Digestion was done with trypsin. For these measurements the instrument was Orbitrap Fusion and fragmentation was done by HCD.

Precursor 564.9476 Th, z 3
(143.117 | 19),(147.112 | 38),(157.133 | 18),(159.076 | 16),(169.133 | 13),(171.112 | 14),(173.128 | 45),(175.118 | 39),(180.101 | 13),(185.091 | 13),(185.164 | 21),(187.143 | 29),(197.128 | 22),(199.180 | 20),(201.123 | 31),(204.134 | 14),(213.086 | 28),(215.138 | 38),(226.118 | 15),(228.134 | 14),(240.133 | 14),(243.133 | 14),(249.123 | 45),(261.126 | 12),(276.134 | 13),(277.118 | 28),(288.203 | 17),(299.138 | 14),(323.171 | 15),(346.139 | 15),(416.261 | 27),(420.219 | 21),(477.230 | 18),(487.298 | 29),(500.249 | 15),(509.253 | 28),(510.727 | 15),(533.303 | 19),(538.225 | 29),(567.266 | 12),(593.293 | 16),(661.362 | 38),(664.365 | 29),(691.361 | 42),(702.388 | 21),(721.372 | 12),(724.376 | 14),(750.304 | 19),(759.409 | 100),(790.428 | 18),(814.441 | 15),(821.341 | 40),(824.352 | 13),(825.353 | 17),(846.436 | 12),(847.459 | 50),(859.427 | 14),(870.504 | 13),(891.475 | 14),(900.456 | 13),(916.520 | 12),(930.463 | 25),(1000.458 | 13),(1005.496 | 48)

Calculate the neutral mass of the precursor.
The neutral mass is 1691.821 Da, from (m/z − 1.00728) × 3.

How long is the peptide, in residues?
Peptide length = 17 residues.

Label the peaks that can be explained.
175.12: y1, 416.26: y4, 487.30: y5, 702.39: y7, 759.41: y8, 538.23: b5, 750.30: b7, 821.34: b8

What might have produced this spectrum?
HTSPDPDAIGSQAGLAR
Estimated confidence: 99%

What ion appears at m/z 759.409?
You are looking at y8 at m/z 759.409, which corresponds to the last 8 residues (GSQAGLAR), charge 1+.